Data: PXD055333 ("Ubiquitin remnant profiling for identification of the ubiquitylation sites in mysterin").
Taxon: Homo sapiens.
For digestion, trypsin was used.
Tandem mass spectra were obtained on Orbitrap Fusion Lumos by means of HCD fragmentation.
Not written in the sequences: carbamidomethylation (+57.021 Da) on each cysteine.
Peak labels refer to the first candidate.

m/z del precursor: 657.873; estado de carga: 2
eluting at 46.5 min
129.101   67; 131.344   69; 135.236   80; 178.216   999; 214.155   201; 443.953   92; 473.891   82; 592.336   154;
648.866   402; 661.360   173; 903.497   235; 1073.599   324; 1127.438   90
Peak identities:
661.360  y6
903.497  y7
1073.599  y9
129.101  y1-H2O
214.155  a2
648.866  precursor-H2O++
Leading candidate: QIGLK(gg)NEASLK - 0.90
Calculated monoisotopic mass: 1313.7303 Da
Explained intensity: 47%
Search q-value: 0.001
Taxon: Homo sapiens
Precursor neutral mass: 1313.731 Da
Order taken from the database: Q1-I2, G3-L4, N6-K11